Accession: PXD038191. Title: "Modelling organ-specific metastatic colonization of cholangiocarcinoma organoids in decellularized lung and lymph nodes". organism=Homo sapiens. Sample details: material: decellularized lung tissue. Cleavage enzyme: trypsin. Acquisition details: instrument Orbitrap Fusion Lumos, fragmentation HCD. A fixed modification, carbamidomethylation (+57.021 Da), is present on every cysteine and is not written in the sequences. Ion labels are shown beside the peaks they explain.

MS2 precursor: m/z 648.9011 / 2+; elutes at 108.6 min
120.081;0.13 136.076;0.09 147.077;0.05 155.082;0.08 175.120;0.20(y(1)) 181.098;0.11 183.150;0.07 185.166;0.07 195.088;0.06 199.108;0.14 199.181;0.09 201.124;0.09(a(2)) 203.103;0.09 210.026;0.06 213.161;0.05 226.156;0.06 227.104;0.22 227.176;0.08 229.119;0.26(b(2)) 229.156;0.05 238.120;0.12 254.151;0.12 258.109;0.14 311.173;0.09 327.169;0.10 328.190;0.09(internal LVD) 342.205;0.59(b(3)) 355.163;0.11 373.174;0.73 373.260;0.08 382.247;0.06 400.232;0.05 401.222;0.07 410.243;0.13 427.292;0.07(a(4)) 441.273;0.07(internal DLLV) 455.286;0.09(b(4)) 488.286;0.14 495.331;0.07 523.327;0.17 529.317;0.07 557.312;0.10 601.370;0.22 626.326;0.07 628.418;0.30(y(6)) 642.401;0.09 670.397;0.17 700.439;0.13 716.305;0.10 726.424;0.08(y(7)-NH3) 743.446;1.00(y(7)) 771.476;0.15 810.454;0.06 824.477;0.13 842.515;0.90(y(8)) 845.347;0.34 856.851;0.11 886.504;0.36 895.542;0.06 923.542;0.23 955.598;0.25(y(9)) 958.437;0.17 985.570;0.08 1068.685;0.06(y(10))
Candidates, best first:
* LDLLVDGVLALR | 99%
PTMs: none; Formula: C59H105N15O17; Error: +4.9 ppm; Explained intensity: 39%; Cleavages seen: 6 of 11; Protein's organism: Homo sapiens; Order not shown by the fragments: L1-D2, G7-L11
Likely co-fragmented peptide: GHYTEGAELVDAVLDVVR (3+, m/z 648.34): b(2) at 195.088; y(3) at 373.260; y(4) at 488.286; y(5) at 601.370; y(6) at 700.439; b(7) at 716.305; y(7) at 771.476; b(8) at 845.347; y(8) at 886.504; b(9) at 958.437; y(9) at 985.570